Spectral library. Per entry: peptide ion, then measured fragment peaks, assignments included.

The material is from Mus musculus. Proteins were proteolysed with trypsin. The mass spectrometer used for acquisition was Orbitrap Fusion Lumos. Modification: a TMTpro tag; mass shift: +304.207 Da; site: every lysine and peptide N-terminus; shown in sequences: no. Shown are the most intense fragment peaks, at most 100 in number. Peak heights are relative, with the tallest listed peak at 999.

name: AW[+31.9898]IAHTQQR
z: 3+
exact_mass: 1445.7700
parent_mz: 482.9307
m_z: [110.071, 112.075, 112.087, 112.212, 120.068, 136.076, 145.074, 146.060, 148.039, 156.076, 158.092, 169.126, 174.054, 175.118, 181.108, 181.211, 183.150, 184.625, 207.823, 208.483, 208.729, 209.103, 212.102, 221.639, 230.169, 239.112, 269.128, 280.668, 282.919, 283.666, 286.150, 287.207, 300.929, 302.163, 303.177, 305.214, 312.928, 321.209, 323.224, 326.169, 335.174, 346.195, 348.255, 350.242, 361.687, 366.237, 368.254, 376.251, 385.257, 388.286, 393.277, 419.293, 431.235, 451.320, 458.253, 488.258, 498.283, 514.272, 515.255, 515.326, 522.358, 532.283, 542.267, 566.325, 594.319, 619.182, 626.312, 637.823, 651.331, 652.311, 658.898, 669.342, 679.408, 707.404, 722.368, 740.378, 778.441, 778.471, 804.431, 809.456, 853.462, 1039.454, 1054.508, 1071.530, 1135.676, 1142.564, 1285.650, 1285.783, 1289.664, 1290.787, 1428.771]
h: [780, 22, 48, 23, 45, 26, 25, 99, 46, 25, 48, 32, 274, 287, 45, 26, 30, 28, 32, 36, 34, 76, 33, 53, 100, 65, 35, 32, 64, 42, 94, 50, 54, 35, 70, 163, 42, 70, 170, 141, 104, 38, 67, 55, 46, 40, 121, 206, 108, 71, 424, 63, 167, 85, 56, 51, 43, 79, 74, 47, 41, 761, 64, 125, 999, 37, 36, 56, 116, 67, 39, 704, 147, 311, 55, 506, 325, 85, 56, 230, 96, 35, 128, 102, 52, 50, 37, 41, 46, 48, 75]
ion: ["immonium H", null, "immonium R-NH3", null, null, null, null, null, null, null, "y1-NH3", null, null, "y1", "internal-AH-CO", null, null, null, null, null, null, "internal-AH", null, null, null, "internal-HT", null, null, null, null, "y2-NH3", null, null, null, "y2", "intact tag", null, null, null, "y5-H2O++", "y5++", null, "a1", null, "y6-H2O++", null, null, "b1", null, null, null, null, "y3", null, "b5++", null, null, "y4-H2O", "y4-NH3", null, null, "y4", null, "a2", "b2", null, null, null, "y5-H2O", "y5-NH3", null, "y5", "a3", "b3", "y6-H2O", "y6", "b4", null, null, null, "y7", null, "y8-NH3", "y8", null, null, null, null, null, null, null]
Reliability: 90%

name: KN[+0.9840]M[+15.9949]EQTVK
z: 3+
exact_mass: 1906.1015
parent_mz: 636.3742
m_z: [230.169, 232.176, 276.215, 305.214, 315.180, 323.224, 355.263, 376.288, 388.288, 412.277, 442.296, 444.297, 451.319, 468.292, 500.291, 505.810, 541.331, 550.387, 550.816, 564.815, 576.380, 582.843, 596.843, 600.360, 609.035, 609.368, 614.706, 625.356, 633.374, 638.360, 651.435, 670.360, 679.366, 691.402, 696.418, 705.906, 728.899, 737.513, 737.909, 762.466, 775.440, 779.492, 798.969, 800.482, 824.547, 828.970, 839.473, 841.488, 852.542, 856.489, 866.485, 866.986, 873.488, 890.506, 904.492, 908.534, 963.538, 991.574, 1032.542, 1037.562, 1055.566, 1064.620, 1097.564, 1106.596, 1112.568, 1232.656, 1236.682, 1238.681, 1256.667, 1256.678, 1277.188, 1293.725, 1374.792, 1392.796, 1451.798, 1456.816, 1458.829, 1504.809, 1512.834, 1514.850, 1520.831, 1528.854, 1532.871, 1538.900, 1550.835, 1554.855, 1558.848, 1561.872, 1580.861, 1584.835, 1590.842, 1592.852, 1610.928, 1663.949, 1665.950, 1682.970, 1715.988, 1746.968, 1757.067, 1843.108]
h: [239, 47, 37, 113, 283, 39, 34, 27, 48, 25, 39, 99, 396, 30, 21, 37, 22, 156, 26, 37, 26, 44, 55, 21, 31, 100, 87, 20, 24, 39, 127, 42, 50, 25, 33, 24, 47, 84, 23, 42, 21, 91, 31, 21, 92, 27, 50, 226, 373, 29, 23, 59, 99, 22, 23, 48, 22, 126, 22, 45, 48, 92, 25, 52, 21, 29, 30, 24, 23, 67, 24, 139, 23, 109, 26, 37, 50, 39, 31, 29, 131, 143, 225, 102, 24, 22, 27, 27, 21, 37, 27, 58, 33, 22, 68, 559, 26, 232, 63, 999]
ion: [null, null, null, "intact tag", null, null, null, null, null, null, null, null, "y1", null, "b3++", null, null, "y2", null, "b4++", null, null, null, null, null, null, null, null, null, null, "y3", "b6-H2O++", "b6++", null, null, null, "b7++", "b1", null, "y4-NH3", null, "y4", null, null, "a2", null, null, null, "b2", null, null, null, null, null, null, "y5", null, "y6-CH4SO", null, "y6-H2O", "y6", "b4-CH4SO", null, "y7-CH4SO", null, null, null, null, null, "b5", null, "b6-CH4SO", null, "b7-CH4SO", null, null, null, null, null, null, null, null, null, null, null, null, null, null, null, null, null, null, null, null, null, null, null, null, null, null]
Reliability: 99%

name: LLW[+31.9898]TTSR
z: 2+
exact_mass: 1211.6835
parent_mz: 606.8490
m_z: [110.071, 112.087, 115.087, 116.070, 157.108, 158.092, 174.055, 175.119, 185.092, 189.087, 191.081, 202.118, 227.114, 230.170, 232.177, 245.124, 257.092, 262.151, 285.086, 302.114, 304.166, 305.214, 320.124, 323.224, 328.161, 332.160, 346.172, 363.199, 368.123, 375.230, 386.134, 390.303, 403.161, 411.198, 415.196, 418.298, 425.754, 429.209, 433.208, 449.262, 451.320, 464.246, 498.235, 503.387, 516.246, 531.382, 548.408, 580.325, 591.844, 621.262, 647.278, 665.288, 682.315, 721.454, 749.451, 778.374, 795.398, 806.477, 822.502, 832.488, 850.499, 907.521, 908.482, 915.526, 923.550, 933.535, 951.545, 962.495, 965.505, 980.517, 983.526, 990.510, 1007.527, 1008.528, 1017.514, 1020.553, 1033.543, 1034.533, 1051.552, 1052.553, 1079.546, 1080.548, 1168.664, 1194.679]
h: [10, 35, 12, 15, 11, 99, 91, 280, 17, 14, 14, 15, 13, 101, 19, 109, 13, 71, 15, 16, 11, 68, 23, 12, 27, 43, 66, 54, 13, 15, 20, 87, 11, 10, 22, 269, 11, 17, 31, 11, 16, 81, 11, 11, 16, 184, 225, 10, 13, 53, 38, 815, 51, 26, 202, 15, 135, 14, 25, 41, 96, 19, 44, 27, 15, 64, 50, 11, 32, 42, 138, 10, 26, 54, 11, 20, 13, 89, 437, 999, 15, 46, 89, 84]
ion: [null, "immonium R-NH3", null, null, "y1-H2O", "y1-NH3", null, "y1", null, "internal-TS", null, null, null, null, null, "y2-NH3", null, "y2", null, "internal-W[+31.9898]T-H2O", "internal-LW[+31.9898]-CO", "intact tag", "internal-W[+31.9898]T", null, null, "internal-LW[+31.9898]", "y3-NH3", "y3", null, null, null, "a1", null, null, "internal-LW[+31.9898]T-H2O", "b1", null, null, "internal-LW[+31.9898]T", null, null, "y4", null, "a2", null, "b2", null, null, null, null, null, "y5-NH3", "y5", "a3", "b3", "y6-NH3", "y6", null, "a4", "b4-H2O", "b4", null, null, null, "a5", "b5-H2O", "b5", null, null, null, null, null, null, null, null, null, null, null, null, null, null, null, null, null]
Reliability: 90%

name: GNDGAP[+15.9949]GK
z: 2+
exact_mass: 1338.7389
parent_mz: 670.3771
m_z: [111.320, 114.687, 115.527, 117.104, 121.021, 121.358, 124.262, 138.055, 141.279, 143.655, 143.835, 144.065, 144.687, 148.035, 149.723, 151.908, 154.086, 163.867, 173.149, 174.296, 175.119, 179.169, 183.055, 186.076, 204.086, 209.574, 230.170, 230.497, 233.179, 272.171, 293.882, 305.214, 306.252, 323.224, 348.165, 348.257, 362.212, 362.235, 365.192, 376.250, 388.288, 392.225, 406.261, 448.283, 451.319, 460.251, 464.267, 476.278, 508.341, 519.319, 522.356, 548.369, 579.341, 591.304, 594.327, 606.357, 621.388, 622.829, 648.327, 661.856, 662.334, 691.368, 692.426, 719.363, 722.915, 749.446, 762.410, 832.410, 864.470, 889.430, 907.442, 976.503, 978.517, 993.521, 1035.535, 1092.564, 1110.580, 1161.593, 1165.599, 1178.606, 1196.702]
h: [11, 13, 12, 13, 13, 13, 15, 102, 14, 17, 18, 95, 14, 14, 19, 14, 35, 16, 28, 16, 64, 27, 30, 59, 30, 19, 314, 21, 92, 49, 17, 156, 19, 57, 27, 55, 20, 96, 26, 28, 65, 35, 27, 26, 236, 27, 22, 67, 33, 24, 23, 27, 37, 407, 23, 264, 999, 25, 221, 66, 72, 242, 82, 510, 26, 260, 42, 22, 46, 25, 48, 30, 24, 45, 88, 37, 79, 31, 27, 144, 40]
ion: [null, null, null, null, null, null, null, null, null, null, null, null, null, null, null, null, null, null, null, null, null, null, null, null, null, null, null, null, null, null, null, "intact tag", null, null, null, null, null, "b1", null, null, null, null, null, "a2", "y1", null, null, "b2", "y2", null, null, null, null, "b3", null, null, "y3", null, "b4", "precursor-NH3++", null, "a5", "y4", "b5", null, "y5", null, "b6", "y6", "b7", null, null, "y7", null, null, null, null, null, null, null, null]
Reliability: 90%